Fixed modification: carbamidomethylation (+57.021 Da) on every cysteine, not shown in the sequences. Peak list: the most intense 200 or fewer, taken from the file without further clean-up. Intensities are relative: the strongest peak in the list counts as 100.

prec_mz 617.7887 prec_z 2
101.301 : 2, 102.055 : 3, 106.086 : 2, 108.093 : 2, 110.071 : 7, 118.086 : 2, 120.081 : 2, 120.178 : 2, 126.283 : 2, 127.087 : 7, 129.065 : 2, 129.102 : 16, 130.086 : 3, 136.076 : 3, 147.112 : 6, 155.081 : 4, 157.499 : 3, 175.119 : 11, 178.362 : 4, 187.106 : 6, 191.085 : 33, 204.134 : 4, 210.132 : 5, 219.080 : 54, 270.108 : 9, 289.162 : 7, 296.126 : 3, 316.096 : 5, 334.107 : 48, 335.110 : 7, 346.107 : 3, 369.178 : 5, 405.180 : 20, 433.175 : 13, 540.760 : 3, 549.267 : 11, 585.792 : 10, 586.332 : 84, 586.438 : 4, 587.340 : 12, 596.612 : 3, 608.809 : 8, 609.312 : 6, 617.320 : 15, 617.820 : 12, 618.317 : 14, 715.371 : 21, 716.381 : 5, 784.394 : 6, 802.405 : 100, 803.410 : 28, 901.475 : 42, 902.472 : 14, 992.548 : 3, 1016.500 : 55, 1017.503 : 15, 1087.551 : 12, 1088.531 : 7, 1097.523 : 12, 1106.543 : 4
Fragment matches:
175.12 y1
289.16 y2
586.33 y5
715.37 y6
802.41 y7
901.48 y8
1016.50 y9
219.08 b2
334.11 b3
433.18 b4
784.39 y7-H2O
155.08 b2-CH4SO
270.11 b3-CH4SO
316.10 b3-H2O
369.18 b4-CH4SO
191.09 a2
405.18 a4
585.79 precursor-CH4SO^2+
187.11 internal-VS
102.06 immonium E
335.11 b3 M+1
587.34 y5 M+1
716.38 y6 M+1
803.41 y7 M+1
902.47 y8 M+1
1017.50 y9 M+1
Candidate: M[+15.9949]ADVSEPTVNR
Reliability: very high
Runners-up: none close
Modified residues: oxidation on M1 | Elemental formula: C49H83N15O20S | Monoisotopic mass: 1233.5660 Da | Bond coverage: 7 of 10 | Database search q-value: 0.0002 | Protein's organism: Vibrio cholerae

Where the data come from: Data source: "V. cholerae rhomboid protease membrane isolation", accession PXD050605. Sample species: Vibrio cholerae O1 biovar El Tor str. N16961. Cells lysed by French Press, membranes pelleted by ultracentrifugation, SDS-PAGE gel cut into 10 bands, in-gel trypsin digestion, nanoLC-MS/MS on Orbitrap Fusion Lumos, data-dependent acquisition. Recorded for this sample: strain: N16961; material: membrane fraction; fraction: gel band 10. The sample was digested using trypsin. MS/MS acquired on Orbitrap Fusion Lumos.